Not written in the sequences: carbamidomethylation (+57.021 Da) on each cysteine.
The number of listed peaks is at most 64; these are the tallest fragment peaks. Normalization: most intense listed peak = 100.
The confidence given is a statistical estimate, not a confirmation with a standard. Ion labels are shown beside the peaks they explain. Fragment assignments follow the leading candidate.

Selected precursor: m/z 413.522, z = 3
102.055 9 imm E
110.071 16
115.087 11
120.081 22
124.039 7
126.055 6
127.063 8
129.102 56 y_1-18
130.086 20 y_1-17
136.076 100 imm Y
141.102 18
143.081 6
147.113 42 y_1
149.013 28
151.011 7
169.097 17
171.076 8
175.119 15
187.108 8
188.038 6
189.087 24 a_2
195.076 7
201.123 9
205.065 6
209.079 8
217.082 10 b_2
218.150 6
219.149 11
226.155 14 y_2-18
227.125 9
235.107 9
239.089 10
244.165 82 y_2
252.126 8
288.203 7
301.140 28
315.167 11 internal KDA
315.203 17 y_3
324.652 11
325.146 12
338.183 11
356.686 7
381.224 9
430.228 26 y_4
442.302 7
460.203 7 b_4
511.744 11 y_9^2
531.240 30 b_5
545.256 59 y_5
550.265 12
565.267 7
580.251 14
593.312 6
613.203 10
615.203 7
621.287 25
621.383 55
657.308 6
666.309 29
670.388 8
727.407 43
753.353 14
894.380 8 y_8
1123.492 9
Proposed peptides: {"SEKDAYDDAPK": "very high, 99%"}
Explained intensity: 47% | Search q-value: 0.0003 | Order not fixed by the main ion series: S1-E2

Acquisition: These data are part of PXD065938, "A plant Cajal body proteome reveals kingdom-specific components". The sample was obtained from Nicotiana benthamiana. Recorded for this sample: material: leaf nuclear fractions and isolated Cajal bodies; extract: fluorescence-activated sorted nuclei and particles, crosslink reversed; method: label-free, Orbitrap Exploris 480, top20 HCD; pooled peak list. Protein cleavage by trypsin. Charge deconvolution was applied to those fragments whose charge was readable.